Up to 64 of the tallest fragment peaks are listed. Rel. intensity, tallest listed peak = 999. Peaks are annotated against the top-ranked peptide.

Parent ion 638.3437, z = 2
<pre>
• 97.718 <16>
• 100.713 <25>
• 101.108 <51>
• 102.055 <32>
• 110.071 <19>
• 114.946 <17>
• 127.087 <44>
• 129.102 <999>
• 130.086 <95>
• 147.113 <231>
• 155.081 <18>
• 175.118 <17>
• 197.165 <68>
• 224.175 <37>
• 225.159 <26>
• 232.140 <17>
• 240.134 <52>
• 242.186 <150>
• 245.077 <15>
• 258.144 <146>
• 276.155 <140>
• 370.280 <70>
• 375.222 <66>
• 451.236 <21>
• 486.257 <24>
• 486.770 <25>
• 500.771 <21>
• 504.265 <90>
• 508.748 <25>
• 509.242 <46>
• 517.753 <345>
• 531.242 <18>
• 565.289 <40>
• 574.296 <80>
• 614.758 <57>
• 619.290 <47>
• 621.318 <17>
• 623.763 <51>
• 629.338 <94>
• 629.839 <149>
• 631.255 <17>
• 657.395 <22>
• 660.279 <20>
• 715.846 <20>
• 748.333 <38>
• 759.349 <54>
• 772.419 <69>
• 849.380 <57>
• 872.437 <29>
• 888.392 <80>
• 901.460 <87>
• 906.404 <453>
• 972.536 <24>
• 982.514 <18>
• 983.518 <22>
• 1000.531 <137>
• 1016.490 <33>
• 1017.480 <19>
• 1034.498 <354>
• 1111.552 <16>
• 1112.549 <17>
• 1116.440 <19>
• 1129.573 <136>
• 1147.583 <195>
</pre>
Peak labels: 147.113 y(1), 276.155 y(2), 375.222 y(3), 504.265 y(4), 619.290 y(5), 748.333 y(6), 849.380 y(7), 906.404 y(8), 1034.498 y(9), 517.753 y(9)²⁺, 1147.583 y(10), 574.296 y(10)²⁺, 242.186 b(2), 370.280 b(3), 657.395 b(6), 772.419 b(7), 901.460 b(8), 451.236 b(8)²⁺, 1000.531 b(9), 500.771 b(9)²⁺, 1129.573 b(10), 565.289 b(10)²⁺, 129.102 y(1)-H2O, 130.086 y(1)-NH3, 258.144 y(2)-H2O, 486.257 y(4)-H2O, 888.392 y(8)-H2O, 1016.490 y(9)-H2O, 1017.480 y(9)-NH3, 508.748 y(9)-H2O²⁺, 509.242 y(9)-NH3²⁺, 224.175 b(2)-H2O, 225.159 b(2)-NH3, 982.514 b(9)-H2O, 1111.552 b(10)-H2O, 1112.549 b(10)-NH3, 101.108 a(1), 972.536 a(9), 629.338 precursor-H2O²⁺, 245.077 internal ED, 102.055 immonium E
Possible identities:
1. KLKGTEDEVEK - 0.99
Mods: none
Chemical formula: C54H94N14O21
Calculated monoisotopic mass: 1274.6718 Da
Matched intensity: 85%
Bonds covered: 10 of 10
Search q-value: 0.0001
From protein: Tropomyosin beta chain (TPM2, P07951)
Protein positions: 49-59
Order taken from the database: none

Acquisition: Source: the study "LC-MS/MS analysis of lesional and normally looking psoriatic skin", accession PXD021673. Organism of origin: Homo sapiens. Conditions of this sample: material: healthy skin; clinical group: healthy volunteer. Digestion: trypsin. MS/MS on Q Exactive, fragmentation by HCD.